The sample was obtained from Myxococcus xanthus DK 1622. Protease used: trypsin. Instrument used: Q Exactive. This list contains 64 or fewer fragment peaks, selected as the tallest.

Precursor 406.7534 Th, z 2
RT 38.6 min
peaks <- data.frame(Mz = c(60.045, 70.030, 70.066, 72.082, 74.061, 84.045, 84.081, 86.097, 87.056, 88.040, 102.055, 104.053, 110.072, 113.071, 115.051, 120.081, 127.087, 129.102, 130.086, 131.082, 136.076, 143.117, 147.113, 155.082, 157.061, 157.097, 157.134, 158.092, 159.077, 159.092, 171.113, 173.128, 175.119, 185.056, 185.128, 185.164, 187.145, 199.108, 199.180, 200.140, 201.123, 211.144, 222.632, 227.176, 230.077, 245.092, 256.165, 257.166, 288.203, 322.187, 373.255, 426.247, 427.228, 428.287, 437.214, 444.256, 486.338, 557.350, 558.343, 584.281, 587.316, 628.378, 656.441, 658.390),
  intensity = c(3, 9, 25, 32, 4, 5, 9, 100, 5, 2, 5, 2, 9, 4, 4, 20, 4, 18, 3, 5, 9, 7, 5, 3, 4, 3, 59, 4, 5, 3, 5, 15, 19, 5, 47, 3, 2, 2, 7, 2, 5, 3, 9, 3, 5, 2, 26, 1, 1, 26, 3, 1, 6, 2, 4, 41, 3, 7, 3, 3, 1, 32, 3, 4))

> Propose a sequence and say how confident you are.
ALALPTAR
Estimated probability: 0.95
Next best: none in contention

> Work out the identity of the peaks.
{"70.066": "immonium P", "74.061": "immonium T", "86.097": "immonium L/I", "157.134": "a2", "158.092": "y1-NH3", "171.113": "int PT-CO", "175.119": "y1", "185.128": "b2", "199.108": "int PT", "211.144": "int LP", "222.632": "y4++", "256.165": "b3", "426.247": "y4-H2O", "427.228": "y4-NH3", "444.256": "y4", "628.378": "y6"}

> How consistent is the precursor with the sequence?
Referenced to the computed m/z of 406.7531, the error is +0.8 ppm.

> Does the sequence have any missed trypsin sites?
No, none.

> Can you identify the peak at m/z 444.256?
Ion: y4. m/z: 444.256. Corresponds to the last 4 residues (PTAR), charge 1+.

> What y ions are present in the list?
y1, y4 and y6.